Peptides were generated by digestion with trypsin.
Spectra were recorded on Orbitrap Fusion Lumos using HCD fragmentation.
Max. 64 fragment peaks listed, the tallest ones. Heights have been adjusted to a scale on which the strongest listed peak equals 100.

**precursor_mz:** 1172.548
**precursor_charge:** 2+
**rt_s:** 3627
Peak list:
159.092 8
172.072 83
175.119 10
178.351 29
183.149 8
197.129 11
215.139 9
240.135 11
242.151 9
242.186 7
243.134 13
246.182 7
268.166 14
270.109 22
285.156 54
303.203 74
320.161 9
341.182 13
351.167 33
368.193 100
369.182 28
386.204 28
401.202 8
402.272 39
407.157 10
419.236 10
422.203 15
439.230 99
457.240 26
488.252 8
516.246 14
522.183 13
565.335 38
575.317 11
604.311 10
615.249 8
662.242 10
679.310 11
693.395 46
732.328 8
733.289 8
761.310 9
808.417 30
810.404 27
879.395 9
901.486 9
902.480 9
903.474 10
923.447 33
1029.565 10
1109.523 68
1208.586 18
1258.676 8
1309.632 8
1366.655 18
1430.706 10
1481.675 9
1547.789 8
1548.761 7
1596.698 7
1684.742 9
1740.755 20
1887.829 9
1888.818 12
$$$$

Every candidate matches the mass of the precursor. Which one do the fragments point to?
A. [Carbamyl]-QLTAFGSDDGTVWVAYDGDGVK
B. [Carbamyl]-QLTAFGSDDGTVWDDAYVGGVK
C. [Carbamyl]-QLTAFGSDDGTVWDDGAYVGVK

Option: C; peptide: [Carbamyl]-QLTAFGSDDGTVWDDGAYVGVK. Matched b and y ions per candidate: 16 for A, 18 for B and 20 for C.

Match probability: 0.90
What each peak is:
- 159.092: Imm-W
- 172.072: b1
- 197.129: internal-LT-H2O
- 215.139: internal-LT
- 246.182: y2
- 285.156: b2
- 303.203: y3
- 320.161: internal-TAF
- 368.193: b3-H2O
- 369.182: b3-NH3
- 386.204: b3
- 402.272: y4
- 407.157: internal-FGSD
- 439.230: b4-H2O
- 457.240: b4
- 565.335: y5
- 604.311: b5
- 693.395: y7
- 808.417: y8
- 923.447: y9
- 1109.523: y10
- 1208.586: y11
- 1309.632: y12
- 1366.655: y13
- 1481.675: y14
- 1596.698: y15
- 1740.755: y17
- 1887.829: y18
- 1888.818: y18 M+1